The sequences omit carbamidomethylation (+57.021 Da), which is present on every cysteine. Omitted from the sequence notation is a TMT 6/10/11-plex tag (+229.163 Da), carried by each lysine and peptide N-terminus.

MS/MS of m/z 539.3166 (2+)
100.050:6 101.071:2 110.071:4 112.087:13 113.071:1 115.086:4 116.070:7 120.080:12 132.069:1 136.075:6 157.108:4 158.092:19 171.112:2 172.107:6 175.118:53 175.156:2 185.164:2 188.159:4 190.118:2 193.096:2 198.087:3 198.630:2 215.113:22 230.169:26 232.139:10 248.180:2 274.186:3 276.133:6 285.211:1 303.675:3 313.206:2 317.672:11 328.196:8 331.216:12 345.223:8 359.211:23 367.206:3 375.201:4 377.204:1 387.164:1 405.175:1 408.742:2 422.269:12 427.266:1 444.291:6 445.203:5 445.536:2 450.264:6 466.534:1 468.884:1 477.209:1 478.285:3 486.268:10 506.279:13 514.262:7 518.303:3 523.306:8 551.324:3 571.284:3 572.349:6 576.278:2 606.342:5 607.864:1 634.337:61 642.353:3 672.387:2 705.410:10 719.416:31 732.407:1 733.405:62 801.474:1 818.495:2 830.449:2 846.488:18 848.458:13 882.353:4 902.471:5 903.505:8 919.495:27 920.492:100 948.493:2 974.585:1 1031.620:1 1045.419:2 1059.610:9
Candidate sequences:
  EFQVIGR [almost certain]
Explained intensity: 58%; Backbone bonds with an ion: 6 of 6; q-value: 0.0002; Organism: Nematostella vectensis; Observed mass: 1076.619 Da; Order not fixed by the main ion series: none
Annotation:
101.071: immonium Q
112.087: immonium R-NH3
120.080: immonium F
157.108: y1-H2O
158.092: y1-NH3
171.112: IG internal
175.118: y1
215.113: y2-NH3
230.169: intact tag
232.139: y2
276.133: FQ internal
328.196: y3-NH3
331.216: a1
345.223: y3
359.211: b1
375.201: FQV internal
427.266: y4-NH3
444.291: y4
478.285: a2
506.279: b2
572.349: y5
606.342: a3
634.337: b3
705.410: a4
719.416: y6
733.405: b4
818.495: a5
846.488: b5
903.505: b6

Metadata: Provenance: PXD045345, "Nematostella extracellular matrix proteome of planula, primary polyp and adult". The origin of the sample is Nematostella vectensis. Sample details: material: decellularized mesoglea (extracellular matrix). Proteins were cut into peptides with trypsin. These spectra were measured on Q Exactive.